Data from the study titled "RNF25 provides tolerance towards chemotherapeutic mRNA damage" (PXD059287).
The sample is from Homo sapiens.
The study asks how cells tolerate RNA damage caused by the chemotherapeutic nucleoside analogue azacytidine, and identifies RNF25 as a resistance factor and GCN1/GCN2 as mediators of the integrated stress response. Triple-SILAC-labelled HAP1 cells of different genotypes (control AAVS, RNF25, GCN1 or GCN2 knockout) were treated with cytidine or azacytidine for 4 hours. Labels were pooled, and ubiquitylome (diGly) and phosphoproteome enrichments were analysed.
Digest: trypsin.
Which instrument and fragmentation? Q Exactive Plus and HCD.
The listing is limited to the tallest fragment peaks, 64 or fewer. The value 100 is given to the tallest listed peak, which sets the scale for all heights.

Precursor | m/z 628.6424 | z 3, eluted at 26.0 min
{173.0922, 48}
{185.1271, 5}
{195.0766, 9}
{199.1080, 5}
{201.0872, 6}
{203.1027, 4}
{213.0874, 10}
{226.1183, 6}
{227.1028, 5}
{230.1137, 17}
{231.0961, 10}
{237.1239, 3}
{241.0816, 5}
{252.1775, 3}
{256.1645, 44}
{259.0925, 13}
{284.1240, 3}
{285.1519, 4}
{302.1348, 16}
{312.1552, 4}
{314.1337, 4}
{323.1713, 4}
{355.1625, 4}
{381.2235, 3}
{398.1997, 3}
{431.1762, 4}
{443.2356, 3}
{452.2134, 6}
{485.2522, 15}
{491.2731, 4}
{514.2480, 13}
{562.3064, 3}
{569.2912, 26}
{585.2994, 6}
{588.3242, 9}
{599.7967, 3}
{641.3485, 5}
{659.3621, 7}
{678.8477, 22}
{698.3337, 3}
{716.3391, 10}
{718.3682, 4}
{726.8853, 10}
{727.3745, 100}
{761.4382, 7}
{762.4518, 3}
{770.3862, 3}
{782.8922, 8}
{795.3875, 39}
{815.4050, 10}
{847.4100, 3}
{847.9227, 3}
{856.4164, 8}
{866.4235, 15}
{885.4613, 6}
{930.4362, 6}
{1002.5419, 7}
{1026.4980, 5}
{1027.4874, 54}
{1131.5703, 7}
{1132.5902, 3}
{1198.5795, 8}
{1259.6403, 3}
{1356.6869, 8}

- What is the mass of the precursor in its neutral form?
  With 1.00728 as the proton mass, (m/z − 1.00728) × 3 = 1882.905 Da.

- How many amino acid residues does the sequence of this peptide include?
  Residue count: 17.

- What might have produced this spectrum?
  TAEEPPQEK(+8.01)APEPTDAR(+10.01) (confident)

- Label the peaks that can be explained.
  - b2, 173.0922
- y1, 185.1271
- internal PT, 199.1080
- internal AE, 201.0872
- internal PQ, 226.1183
- internal EP, 227.1028
- internal EE-CO, 231.0961
- internal EE-H2O, 241.0816
- y2, 256.1645
- internal EE, 259.0925
- b3-H2O, 284.1240
- y5++, 285.1519
- b3, 302.1348
- internal PTD, 314.1337
- internal PPQ, 323.1713
- internal PQE, 355.1625
- y7++, 398.1997
- b4, 431.1762
- internal EPPQ, 452.2134
- internal PQEK(+8.01), 491.2731
- internal PQEK(+8.01)A, 562.3064
- y5, 569.2912
- internal PPQEK(+8.01), 588.3242
- internal PPQEK(+8.01)A, 659.3621
- y12++, 678.8477
- y6, 698.3337
- y13-H2O++, 718.3682
- y13++, 727.3745
- y14-H2O++, 782.8922
- y7, 795.3875
- y15-H2O++, 847.4100
- y15++, 856.4164
- y8, 866.4235
- y9, 1002.5419
- y10, 1131.5703
- y11, 1259.6403
- y12, 1356.6869

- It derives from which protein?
  17S U2 SnRNP complex component HTATSF1 (HTATSF1, O43719), residues 96 to 112.

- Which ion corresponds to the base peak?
  Peak m/z 727.3745 -> y13++: the last 13 residues (PPQEKAPEPTDAR), charge 2+.

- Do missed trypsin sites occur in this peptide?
  None.

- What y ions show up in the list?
  y1, y2, y5, y6, y7, y8, y9, y10, y11, y12, y13 and y15.